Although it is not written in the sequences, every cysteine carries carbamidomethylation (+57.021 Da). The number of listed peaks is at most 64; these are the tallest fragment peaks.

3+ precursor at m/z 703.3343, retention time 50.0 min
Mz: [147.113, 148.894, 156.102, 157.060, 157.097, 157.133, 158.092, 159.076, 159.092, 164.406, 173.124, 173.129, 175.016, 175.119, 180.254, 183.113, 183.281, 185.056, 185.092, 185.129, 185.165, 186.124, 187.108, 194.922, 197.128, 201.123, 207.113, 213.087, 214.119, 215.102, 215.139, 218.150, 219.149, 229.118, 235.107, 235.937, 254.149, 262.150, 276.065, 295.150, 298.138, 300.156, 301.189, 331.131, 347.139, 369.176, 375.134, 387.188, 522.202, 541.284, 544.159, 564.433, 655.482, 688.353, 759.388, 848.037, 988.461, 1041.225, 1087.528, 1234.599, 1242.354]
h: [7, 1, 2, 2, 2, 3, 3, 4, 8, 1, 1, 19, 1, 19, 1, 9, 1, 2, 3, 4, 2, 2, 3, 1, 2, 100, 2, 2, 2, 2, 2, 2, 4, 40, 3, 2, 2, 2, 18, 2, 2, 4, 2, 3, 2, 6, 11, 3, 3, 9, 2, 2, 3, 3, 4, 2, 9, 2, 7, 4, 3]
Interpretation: DLASICDVFVNDAFGTAHR
Match confidence: secure
PTMs: only the fixed ones | Theoretical neutral mass: 2106.9793 Da | Explained intensity: 70% | Cleavages seen: 9 of 18 | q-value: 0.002 | Precursor neutral mass: 2106.981 Da | Order taken from the database: D1-L2, I5-F9, N11-D12, G15-H18
Annotated peaks:
- 157.13: internal-LA-CO
- 158.09: y1-NH3
- 159.08: internal-AS
- 175.12: y1
- 185.13: internal-LA
- 186.12: internal-VN-CO
- 187.11: internal-DV-CO
- 201.12: a2
- 214.12: internal-VN
- 215.10: internal-DV
- 229.12: b2
- 276.07: internal-CD
- 295.15: y2-NH3
- 300.16: b3
- 369.18: b4-H2O
- 375.13: internal-CDV
- 387.19: b4
- 522.20: internal-CDVF
- 541.28: y5
- 688.35: y6
- 759.39: y7
- 988.46: y9
- 1087.53: y10

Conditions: Digestion enzyme: trypsin. How were the spectra acquired? On Q Exactive, using HCD.